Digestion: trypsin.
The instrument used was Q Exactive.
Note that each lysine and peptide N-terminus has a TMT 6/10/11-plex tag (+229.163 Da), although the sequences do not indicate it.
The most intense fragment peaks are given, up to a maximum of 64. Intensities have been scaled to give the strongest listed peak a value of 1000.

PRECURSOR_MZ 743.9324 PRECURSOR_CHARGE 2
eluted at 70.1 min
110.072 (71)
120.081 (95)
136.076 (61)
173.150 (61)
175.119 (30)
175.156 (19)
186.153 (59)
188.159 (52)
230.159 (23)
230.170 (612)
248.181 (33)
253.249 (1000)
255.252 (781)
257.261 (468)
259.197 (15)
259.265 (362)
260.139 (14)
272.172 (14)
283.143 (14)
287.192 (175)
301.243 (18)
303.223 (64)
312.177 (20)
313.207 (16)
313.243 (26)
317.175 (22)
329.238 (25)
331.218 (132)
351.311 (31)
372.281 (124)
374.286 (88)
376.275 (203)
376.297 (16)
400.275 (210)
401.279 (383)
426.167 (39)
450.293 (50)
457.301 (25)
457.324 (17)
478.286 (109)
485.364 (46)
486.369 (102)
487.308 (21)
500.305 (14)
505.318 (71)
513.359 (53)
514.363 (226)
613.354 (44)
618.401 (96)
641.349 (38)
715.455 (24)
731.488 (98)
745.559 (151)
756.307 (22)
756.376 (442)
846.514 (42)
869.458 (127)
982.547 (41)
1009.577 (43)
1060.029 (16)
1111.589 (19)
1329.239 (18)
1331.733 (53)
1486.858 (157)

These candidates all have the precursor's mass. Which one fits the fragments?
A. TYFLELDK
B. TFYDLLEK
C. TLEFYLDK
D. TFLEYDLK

The answer is B. Counting the matched b and y ions gives 5 for A, 13 for B, 3 for C and 5 for D.

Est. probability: 99%
Labelled peaks:
m/z 230.170: cleaved tag
m/z 756.376: b_4+
m/z 376.275: y_1+
m/z 1486.858: precursor+
m/z 331.218: b_1+
m/z 869.458: b_5+
m/z 478.286: b_2+
m/z 731.488: y_4+
m/z 618.401: y_3+
m/z 120.081: imm. F
m/z 505.318: y_2+
m/z 303.223: a_1+
m/z 136.076: imm. Y
m/z 450.293: a_2+
m/z 613.354: a_3+
m/z 1009.577: y_6+
m/z 846.514: y_5+
m/z 982.547: b_6+
m/z 426.167: internal-FYD
m/z 641.349: b_3+
m/z 487.308: y_2-H2O+
m/z 1111.589: b_7+